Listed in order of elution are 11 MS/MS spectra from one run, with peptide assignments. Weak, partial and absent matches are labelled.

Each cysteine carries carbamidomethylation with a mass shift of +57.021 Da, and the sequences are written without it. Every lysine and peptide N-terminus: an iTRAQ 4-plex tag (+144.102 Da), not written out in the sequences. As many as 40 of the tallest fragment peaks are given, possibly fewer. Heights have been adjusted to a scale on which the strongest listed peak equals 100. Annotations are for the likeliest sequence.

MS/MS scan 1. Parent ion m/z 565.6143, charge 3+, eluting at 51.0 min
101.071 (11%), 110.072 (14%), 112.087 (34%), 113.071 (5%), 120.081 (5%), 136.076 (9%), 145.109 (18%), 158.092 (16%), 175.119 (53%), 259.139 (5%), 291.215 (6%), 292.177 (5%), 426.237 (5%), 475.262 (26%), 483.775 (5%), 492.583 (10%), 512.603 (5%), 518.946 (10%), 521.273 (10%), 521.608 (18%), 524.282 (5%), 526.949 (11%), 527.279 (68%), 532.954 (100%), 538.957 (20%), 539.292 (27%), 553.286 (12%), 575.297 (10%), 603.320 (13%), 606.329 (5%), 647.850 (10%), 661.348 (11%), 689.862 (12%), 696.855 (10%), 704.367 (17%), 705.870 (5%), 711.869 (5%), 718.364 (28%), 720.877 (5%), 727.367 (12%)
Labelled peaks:
imm(Q) 101.071
imm(R-NH3) 112.087
imm(F) 120.081
imm(Y) 136.076
cleaved tag 145.109
y1-NH3 158.092
y1 175.119
y2-NH3 259.139
b1 292.177
y4 475.262
precursor-H3PO4^3 532.954
y10-H3PO4^2 575.297
y5 603.320
b10-H3PO4^2 661.348
y6 704.367
b11-H3PO4^2 711.869
Candidate: FRYS[Phospho]GRTQAQTR (prob. 0.90) / FRYSGRT[Phospho]QAQTR (prob. 0.10)
Positional isomers that this scan does not fully resolve.
Modifications: phosphorylation on S4
Molecular formula: C66[13C]3H112N24[15N]O23P
Order taken from the database: R2-R6, A9-T11

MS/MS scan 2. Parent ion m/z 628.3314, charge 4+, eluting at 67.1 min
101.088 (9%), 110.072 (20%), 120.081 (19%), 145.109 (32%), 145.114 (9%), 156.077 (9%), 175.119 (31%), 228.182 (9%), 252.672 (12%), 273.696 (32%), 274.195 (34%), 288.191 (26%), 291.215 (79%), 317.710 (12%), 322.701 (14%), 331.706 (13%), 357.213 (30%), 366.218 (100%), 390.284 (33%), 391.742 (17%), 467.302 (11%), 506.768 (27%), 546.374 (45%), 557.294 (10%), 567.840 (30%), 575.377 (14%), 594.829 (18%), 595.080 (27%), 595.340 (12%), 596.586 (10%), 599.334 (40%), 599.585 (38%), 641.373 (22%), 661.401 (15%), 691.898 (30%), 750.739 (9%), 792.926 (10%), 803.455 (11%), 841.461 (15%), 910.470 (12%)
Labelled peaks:
imm(F) 120.081
cleaved tag 145.109
b2^2 252.672
b3^2 288.191
y1 291.215
b4-H2O^2 322.701
b4^2 331.706
b5-H3PO4^2 366.218
y2 390.284
y6^2 467.302
y4 546.374
y8^2 567.840
b3 575.377
y9^2 641.373
y5 661.401
y10^2 691.898
y12^2 792.926
y13^2 841.461
Candidate: SKASS[Phospho]PSDTFSNKDGVVK (prob. 0.80) / SKAS[Phospho]SPSDTFSNKDGVVK (prob. 0.20)
Positional isomers that this scan does not fully resolve.

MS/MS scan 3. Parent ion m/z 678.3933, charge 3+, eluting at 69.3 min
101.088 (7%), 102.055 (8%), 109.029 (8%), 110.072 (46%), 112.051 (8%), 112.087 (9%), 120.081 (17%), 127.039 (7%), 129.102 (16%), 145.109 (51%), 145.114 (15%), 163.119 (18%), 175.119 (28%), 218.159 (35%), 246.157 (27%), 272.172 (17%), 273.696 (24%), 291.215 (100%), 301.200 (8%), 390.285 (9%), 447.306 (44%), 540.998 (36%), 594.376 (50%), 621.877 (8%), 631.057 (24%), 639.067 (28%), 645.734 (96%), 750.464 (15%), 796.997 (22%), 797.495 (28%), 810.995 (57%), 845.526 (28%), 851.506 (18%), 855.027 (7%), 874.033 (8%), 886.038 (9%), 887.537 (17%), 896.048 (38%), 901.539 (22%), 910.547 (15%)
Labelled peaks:
imm(F) 120.081
cleaved tag 145.109
a1 218.159
b1 246.157
y1 291.215
y2 390.285
y3 447.306
y4 594.376
b8-H3PO4^2 621.877
precursor-H3PO4^3 645.734
y6 750.464
y11-H3PO4^2 796.997
y11-H3PO4^2 13C 797.495
y12-H3PO4^2 845.526
y7 851.506
Candidate: TPS[Phospho]KKQTGVFGVK (prob. 0.95)
Modifications: phosphorylation on S3
Molecular formula: C78[13C]12H154N21[15N]4O25P
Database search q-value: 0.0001
Protein match: Active breakpoint cluster region-related protein (Abr, Q5SSL4)
Order taken from the database: P2-Q6, G8-V9

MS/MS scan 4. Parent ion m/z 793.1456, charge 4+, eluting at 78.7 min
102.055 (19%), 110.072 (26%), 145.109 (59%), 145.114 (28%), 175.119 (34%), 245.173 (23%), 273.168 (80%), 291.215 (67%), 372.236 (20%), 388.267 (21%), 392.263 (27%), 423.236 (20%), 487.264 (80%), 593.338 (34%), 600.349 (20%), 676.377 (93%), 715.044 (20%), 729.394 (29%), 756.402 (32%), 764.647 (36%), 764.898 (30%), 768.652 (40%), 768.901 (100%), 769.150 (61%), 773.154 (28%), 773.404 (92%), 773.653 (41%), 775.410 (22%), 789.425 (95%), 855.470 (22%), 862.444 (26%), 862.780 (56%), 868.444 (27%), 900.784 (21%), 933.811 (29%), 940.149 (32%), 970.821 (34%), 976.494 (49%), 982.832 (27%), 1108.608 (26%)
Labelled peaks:
imm(E) 102.055
cleaved tag 145.109
a1 245.173
b1 273.168
y1 291.215
b2 372.236
y2 392.263
b3 487.264
y4 593.338
b4 600.349
y11^2 676.377
b5 729.394
y5 756.402
precursor-H3PO4^4 768.652
precursor-H3PO4^4 13C 768.901
precursor-H3PO4^4 13C2 769.150
y13^2 789.425
y6 855.470
y9 1108.608
Candidate: QVDLESNPQNRS[Phospho]PESRPGVVYSNTK (prob. 0.55) / QVDLES[Phospho]NPQNRSPESRPGVVYSNTK (prob. 0.40)
Positional isomers that this scan does not fully resolve.
Protein match: Probable helicase with zinc finger domain (Helz, Q6DFV5)

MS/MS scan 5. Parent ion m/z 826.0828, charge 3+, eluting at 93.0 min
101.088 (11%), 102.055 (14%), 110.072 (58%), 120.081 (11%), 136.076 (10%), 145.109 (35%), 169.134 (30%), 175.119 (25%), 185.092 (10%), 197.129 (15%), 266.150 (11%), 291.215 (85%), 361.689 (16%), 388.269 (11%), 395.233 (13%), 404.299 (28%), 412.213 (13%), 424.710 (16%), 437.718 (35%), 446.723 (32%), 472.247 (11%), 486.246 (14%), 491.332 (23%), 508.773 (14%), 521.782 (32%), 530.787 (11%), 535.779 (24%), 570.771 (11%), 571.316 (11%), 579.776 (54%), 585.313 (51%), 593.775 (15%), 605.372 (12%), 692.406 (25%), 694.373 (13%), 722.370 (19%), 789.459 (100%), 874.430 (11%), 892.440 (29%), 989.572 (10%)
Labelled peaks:
imm(H) 110.072
cleaved tag 145.109
internal-PV-CO 169.134
internal-PS 185.092
internal-PV 197.129
y1 291.215
b6^2 361.689
y6^2 395.233
y2 404.299
b7^2 412.213
b8-H3PO4^2 446.723
y3 491.332
b5 585.313
b10^2 593.775
y4 605.372
y5 692.406
a6 694.373
b6 722.370
y6 789.459
b8-H3PO4 892.440
y8 989.572
Candidate: AGPSQHTS[Phospho]PVVSDSLPSNSLK (prob. 0.95)
Modifications: phosphorylation on S8
Molecular formula: C97[13C]6H171N28[15N]2O38P
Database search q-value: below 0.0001
Protein match: Dual specificity mitogen-activated protein kinase kinase 5 (Map2k5, Q9WVS7)
Order taken from the database: A1-Q5, S8-V10, V11-D13, S14-L15

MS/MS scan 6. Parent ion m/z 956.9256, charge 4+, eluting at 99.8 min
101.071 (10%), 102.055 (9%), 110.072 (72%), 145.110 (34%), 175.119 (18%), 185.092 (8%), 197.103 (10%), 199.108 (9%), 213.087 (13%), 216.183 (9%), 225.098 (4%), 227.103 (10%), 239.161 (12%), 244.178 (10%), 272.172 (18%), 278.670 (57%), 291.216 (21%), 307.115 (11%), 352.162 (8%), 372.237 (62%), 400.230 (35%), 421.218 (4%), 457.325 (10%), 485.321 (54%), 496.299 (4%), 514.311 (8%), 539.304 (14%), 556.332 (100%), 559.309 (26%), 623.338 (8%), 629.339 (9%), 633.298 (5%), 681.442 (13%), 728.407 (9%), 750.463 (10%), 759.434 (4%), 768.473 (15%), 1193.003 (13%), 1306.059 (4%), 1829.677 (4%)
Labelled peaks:
imm(Q) 101.071
imm(E) 102.055
imm(H) 110.072
cleaved tag 145.110
y1 175.119
internal-PD-CO 185.092
internal-SH-CO 197.103
internal-PE-CO 199.108
internal-PD 213.087
a1 216.183
internal-SH 225.098
internal-PE 227.103
b1 244.178
y5^2 278.670
internal-VHD 352.162
b2 372.237
internal-PVSH 421.218
a3 457.325
b3 485.321
y5-NH3 539.304
y5 556.332
b9^2 559.309
internal-PVSHPD 633.298
b5 681.442
b6-H2O 750.463
b6 768.473
Candidate: VQIPVSHPDPEPVSDNEDDSY[Phospho]DEEVHDPRAGR (prob. 0.55) / VQIPVSHPDPEPVS[Phospho]DNEDDSYDEEVHDPRAGR (prob. 0.20) / VQIPVSHPDPEPVSDNEDDS[Phospho]YDEEVHDPRAGR (prob. 0.10)
Positional isomers that this scan does not fully resolve.
Protein match: Tight junction protein 1 (Tjp1, P39447)

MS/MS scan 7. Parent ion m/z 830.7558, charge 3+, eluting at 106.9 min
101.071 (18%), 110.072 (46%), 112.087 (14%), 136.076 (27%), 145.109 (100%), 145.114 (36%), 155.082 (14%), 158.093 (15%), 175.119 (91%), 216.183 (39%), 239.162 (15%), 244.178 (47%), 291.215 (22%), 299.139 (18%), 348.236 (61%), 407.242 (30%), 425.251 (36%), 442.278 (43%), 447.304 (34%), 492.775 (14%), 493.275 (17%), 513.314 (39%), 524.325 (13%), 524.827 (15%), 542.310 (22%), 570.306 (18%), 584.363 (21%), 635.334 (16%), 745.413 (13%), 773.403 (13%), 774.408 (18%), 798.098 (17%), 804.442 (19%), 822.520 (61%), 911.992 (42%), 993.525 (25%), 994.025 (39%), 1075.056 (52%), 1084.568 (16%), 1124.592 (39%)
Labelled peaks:
imm(Q) 101.071
imm(R-NH3) 112.087
imm(Y) 136.076
cleaved tag 145.109
internal-PG 155.082
y1-NH3 158.093
y1 175.119
a1 216.183
b1 244.178
b2 407.242
y4-NH3 425.251
y4 442.278
y5 513.314
y10-H3PO4^2 524.325
y10-H3PO4^2 13C 524.827
a3 542.310
b3 570.306
precursor-H3PO4^3 798.098
y15-H3PO4^2 804.442
y8 822.520
y17-H3PO4^2 911.992
y18-H3PO4^2 993.525
y18-H3PO4^2 13C 994.025
y19-H3PO4^2 1075.056
Candidate: VYYSQTTQTES[Phospho]RPLVAPGIR (prob. 0.35) / VYYS[Phospho]QTTQTESRPLVAPGIR (prob. 0.25) / VYYSQT[Phospho]TQTESRPLVAPGIR (prob. 0.15) / VYYSQTT[Phospho]QTESRPLVAPGIR (prob. 0.05)
Positional isomers that this scan does not fully resolve.
Protein match: ATP-sensitive inward rectifier potassium channel 10 (Kcnj10, Q9JM63)

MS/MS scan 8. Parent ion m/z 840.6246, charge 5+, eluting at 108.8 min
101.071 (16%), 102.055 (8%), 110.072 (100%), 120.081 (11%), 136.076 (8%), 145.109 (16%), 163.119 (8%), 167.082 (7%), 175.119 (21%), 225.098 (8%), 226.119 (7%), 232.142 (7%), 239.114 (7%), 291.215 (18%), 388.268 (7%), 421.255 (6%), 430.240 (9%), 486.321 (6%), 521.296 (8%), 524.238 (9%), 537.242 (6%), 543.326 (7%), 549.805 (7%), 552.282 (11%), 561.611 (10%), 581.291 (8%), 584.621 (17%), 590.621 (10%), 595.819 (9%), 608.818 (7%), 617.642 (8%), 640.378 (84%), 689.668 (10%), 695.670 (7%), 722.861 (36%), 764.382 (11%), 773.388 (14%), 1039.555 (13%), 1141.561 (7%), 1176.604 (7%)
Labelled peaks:
imm(Q) 101.071
imm(E) 102.055
imm(H) 110.072
cleaved tag 145.109
y1 175.119
internal-HS 225.098
internal-QP 226.119
y2 232.142
internal-TH 239.114
b6^2 421.255
b8^2 521.296
y5 543.326
b9^2 549.805
b15^3 561.611
b16^3 590.621
y6 640.378
b19^3 695.670
b13^2 722.861
b14-H2O^2 764.382
b14^2 773.388
y11-H3PO4 1039.555
b21-NH3^2 1141.561
y12-H3PO4 1176.604
Candidate: LTRQPTAEGSGSDTHSVESLTAQNLSLHSGTAT[Phospho]PPLTGR (prob. 0.50) / LTRQPTAEGSGSDTHSVESLTAQNLSLHS[Phospho]GTATPPLTGR (prob. 0.25) / LTRQPTAEGSGSDTHSVESLTAQNLSLHSGT[Phospho]ATPPLTGR (prob. 0.15)
Positional isomers that this scan does not fully resolve.

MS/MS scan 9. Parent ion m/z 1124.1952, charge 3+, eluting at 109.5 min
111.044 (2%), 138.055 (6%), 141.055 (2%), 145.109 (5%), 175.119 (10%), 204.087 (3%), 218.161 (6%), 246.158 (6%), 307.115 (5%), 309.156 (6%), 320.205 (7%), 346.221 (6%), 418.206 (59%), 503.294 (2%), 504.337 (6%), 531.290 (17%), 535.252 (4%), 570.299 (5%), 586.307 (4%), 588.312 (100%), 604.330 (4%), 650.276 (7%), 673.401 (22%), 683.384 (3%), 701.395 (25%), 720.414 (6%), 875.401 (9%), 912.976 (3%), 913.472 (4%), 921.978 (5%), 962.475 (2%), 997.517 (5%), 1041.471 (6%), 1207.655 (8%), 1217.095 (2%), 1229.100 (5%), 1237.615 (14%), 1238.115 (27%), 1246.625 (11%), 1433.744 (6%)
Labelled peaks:
cleaved tag 145.109
y1 175.119
a1 218.161
b1 246.158
internal-PPN 309.156
b3 418.206
a4 503.294
y3 504.337
b4 531.290
internal-PPNPE 535.252
b5-H2O 570.299
b5 588.312
y9^2 604.330
internal-PPNPED 650.276
a6 673.401
b6-H2O 683.384
b6 701.395
y5 720.414
y7 997.517
y9 1207.655
y11 1433.744
Candidate: TGDLGIPPNPEDRS[Phospho]PS[Phospho]PEPIYNSEGKR (prob. 0.90)
Modifications: phosphorylation on S14 and phosphorylation on S16
Molecular formula: C133[13C]6H222N38[15N]2O53P2
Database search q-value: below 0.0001
Protein match: Splicing factor 1 (Sf1, Q64213)
Order taken from the database: G2-D3, P7-S16, P17-E18, P19-I20, Y21-N22, S23-E24, G25-K26

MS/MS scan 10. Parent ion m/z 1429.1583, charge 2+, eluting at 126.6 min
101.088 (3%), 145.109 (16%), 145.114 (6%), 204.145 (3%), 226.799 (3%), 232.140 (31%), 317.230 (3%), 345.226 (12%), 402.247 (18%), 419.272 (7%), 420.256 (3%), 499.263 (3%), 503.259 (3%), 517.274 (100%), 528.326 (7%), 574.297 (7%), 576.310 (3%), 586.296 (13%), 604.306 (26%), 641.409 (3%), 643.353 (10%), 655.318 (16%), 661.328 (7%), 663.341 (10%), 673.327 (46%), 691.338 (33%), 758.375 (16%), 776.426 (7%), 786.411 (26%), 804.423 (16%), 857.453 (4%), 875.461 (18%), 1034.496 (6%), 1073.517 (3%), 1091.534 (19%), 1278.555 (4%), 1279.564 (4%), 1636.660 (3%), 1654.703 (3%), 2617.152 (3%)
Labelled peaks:
cleaved tag 145.109
a1 204.145
b1 232.140
a2 317.230
b2 345.226
b3 402.247
b4-H2O 499.263
internal-KDD 503.259
b4 517.274
internal-PSAK 528.326
internal-AKDD 574.297
a5 576.310
b5-H2O 586.296
b5 604.306
internal-PSAKD 643.353
a6 663.341
b6-H2O 673.327
b6 691.338
a7 776.426
b7-H2O 786.411
b7 804.423
b8-H2O 857.453
b8 875.461
b10-H2O 1073.517
b10 1091.534
y13-NH3 1636.660
Candidate: SLGDSSLATDLPSAKDDFEEDNNE (prob. 0.90)
Modifications: only the fixed ones
Molecular formula: C113[13C]6H185N29[15N]2O50
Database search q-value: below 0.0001
Protein match: Isoform 3 of Ankyrin-2 (Ank2, Q8C8R3-3)
Order taken from the database: T9-D10, L11-E24

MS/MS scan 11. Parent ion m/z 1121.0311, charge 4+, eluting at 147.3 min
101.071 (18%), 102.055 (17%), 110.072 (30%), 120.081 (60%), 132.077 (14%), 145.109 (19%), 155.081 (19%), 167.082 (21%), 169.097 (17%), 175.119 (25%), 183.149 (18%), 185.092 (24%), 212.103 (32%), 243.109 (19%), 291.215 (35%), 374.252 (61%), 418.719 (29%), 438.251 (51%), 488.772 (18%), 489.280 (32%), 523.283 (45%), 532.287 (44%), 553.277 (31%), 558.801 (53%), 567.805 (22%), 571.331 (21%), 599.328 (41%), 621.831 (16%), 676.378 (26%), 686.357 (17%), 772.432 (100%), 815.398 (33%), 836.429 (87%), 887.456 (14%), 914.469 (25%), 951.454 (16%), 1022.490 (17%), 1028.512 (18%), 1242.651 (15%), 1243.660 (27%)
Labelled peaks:
imm(Q) 101.071
imm(E) 102.055
imm(F) 120.081
cleaved tag 145.109
y1 291.215
y2-CH4SO 374.252
y6^2 418.719
y2 438.251
y3-CH4SO 489.280
y3 553.277
a5 571.331
b5 599.328
b6 686.357
y6-CH4SO 772.432
b7 815.398
y6 836.429
y7-CH4SO 887.456
b8 914.469
y7 951.454
y8 1022.490
b9 1028.512
Candidate: NSGPVSEVNTGFS[Phospho]PEVKEELNGSFLNQTEADPSVDM[Oxidation]K (prob. 0.55) / NSGPVSEVNTGFSPEVKEELNGS[Phospho]FLNQTEADPSVDM[Oxidation]K (prob. 0.15) / NSGPVSEVNTGFSPEVKEELNGSFLNQT[Phospho]EADPSVDM[Oxidation]K (prob. 0.10) / NSGPVSEVNT[Phospho]GFSPEVKEELNGSFLNQTEADPSVDM[Oxidation]K (prob. 0.05)
Positional isomers that this scan does not fully resolve.
Protein match: Serine/arginine repetitive matrix protein 2 (Srrm2, Q8BTI8)

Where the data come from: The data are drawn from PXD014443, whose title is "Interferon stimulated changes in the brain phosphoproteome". The biological material was derived from Mus musculus. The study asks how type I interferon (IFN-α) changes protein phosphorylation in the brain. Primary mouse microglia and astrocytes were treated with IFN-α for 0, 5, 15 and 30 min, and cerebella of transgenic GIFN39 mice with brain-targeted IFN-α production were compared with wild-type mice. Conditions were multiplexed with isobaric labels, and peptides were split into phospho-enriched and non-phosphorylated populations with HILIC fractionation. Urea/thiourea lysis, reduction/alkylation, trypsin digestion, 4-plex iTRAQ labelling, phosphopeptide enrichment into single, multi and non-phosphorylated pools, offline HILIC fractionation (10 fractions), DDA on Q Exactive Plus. Sample details: material: primary astrocytes; extract: singly phosphorylated peptides; fraction: 2. Proteins were cut into peptides with trypsin.